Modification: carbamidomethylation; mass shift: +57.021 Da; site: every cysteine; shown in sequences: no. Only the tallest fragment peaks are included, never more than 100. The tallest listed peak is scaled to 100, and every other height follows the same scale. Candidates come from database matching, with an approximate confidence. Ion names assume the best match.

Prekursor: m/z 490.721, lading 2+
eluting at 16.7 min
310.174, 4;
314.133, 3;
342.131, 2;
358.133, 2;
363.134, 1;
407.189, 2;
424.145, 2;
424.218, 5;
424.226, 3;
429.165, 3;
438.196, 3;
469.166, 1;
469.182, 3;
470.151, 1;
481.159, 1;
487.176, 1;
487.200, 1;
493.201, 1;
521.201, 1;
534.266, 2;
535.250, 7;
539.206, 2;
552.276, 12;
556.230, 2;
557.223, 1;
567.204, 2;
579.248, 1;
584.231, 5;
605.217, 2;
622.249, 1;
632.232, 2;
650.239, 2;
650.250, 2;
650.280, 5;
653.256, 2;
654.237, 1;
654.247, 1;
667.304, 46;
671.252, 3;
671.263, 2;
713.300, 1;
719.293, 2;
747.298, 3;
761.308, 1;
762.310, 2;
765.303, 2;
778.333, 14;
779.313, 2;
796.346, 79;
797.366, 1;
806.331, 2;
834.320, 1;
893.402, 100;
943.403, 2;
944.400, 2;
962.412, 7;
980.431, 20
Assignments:
ion	m/z
y2	310.174
b3	314.133
int PED	342.131
int DQN	358.133
y3-NH3	407.189
y3	424.218
b4	429.165
y7-H2O^2	438.196
int EDQN	487.176
int DQNY	521.201
y4-H2O	534.266
y4-NH3	535.250
b5-H2O	539.206
y4	552.276
b5	557.223
int PEDQN	584.231
y5-NH3	650.280
b6-H2O	653.256
b6-NH3	654.237
y5	667.304
b6	671.263
int PEDQNY	747.298
y6-H2O	778.333
y6-NH3	779.313
y6	796.346
a7	806.331
b7	834.320
y7	893.402
parent	980.431
Candidate: SPEDQNYK
P(correct): 0.99
Theoretical neutral mass: 979.4247 Da
Share of listed intensity explained: 86%
Residues whose order the peaks leave open: none

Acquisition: Species of origin: Chryseobacterium nematophagum. Sample conditions: material: culture supernatant (secreted proteins); genotype: wild type; time: overnight culture; extract: TCA precipitation. Protease used: trypsin. Instrument used: timsTOF HT.